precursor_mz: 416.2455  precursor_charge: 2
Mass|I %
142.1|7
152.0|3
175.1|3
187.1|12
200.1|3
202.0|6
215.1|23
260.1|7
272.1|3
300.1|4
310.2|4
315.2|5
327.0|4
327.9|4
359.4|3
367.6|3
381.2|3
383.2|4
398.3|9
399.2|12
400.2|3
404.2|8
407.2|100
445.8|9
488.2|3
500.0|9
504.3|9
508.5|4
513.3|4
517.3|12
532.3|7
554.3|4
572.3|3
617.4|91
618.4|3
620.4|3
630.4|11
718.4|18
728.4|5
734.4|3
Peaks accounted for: y2 at 260.1, y4 at 504.3, y5 at 617.4, y6 at 718.4, b2 at 215.1, b5 at 572.3, b3-H2O at 310.2, b5-H2O at 554.3, a2 at 187.1, precursor-H2O++ at 407.2, y5 isotope at 618.4
Assignment: LTLDELK, probability 90%
Modified residues: none
Chemical formula: C37H66N8O13
Calculated mass: 830.4749 Da
Mass error: +1.8 ppm
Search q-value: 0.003
Neutral mass: 830.476 Da

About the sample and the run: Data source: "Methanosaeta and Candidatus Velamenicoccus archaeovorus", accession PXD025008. Conditions of this sample: run type: fraction series; organism: Methanosaeta and Candidatus Velamenicoccus archaeovorus (enrichment culture); material: cells; medium: methanogenic medium with limonene as carbon source; extract: 10 000 S pellet (10kS cells); fraction: gel slice 10. Protease used: trypsin. Tandem mass spectra were obtained on LTQ Orbitrap Velos by means of CID fragmentation. MS2 resolution: low (0.5 m/z tolerance).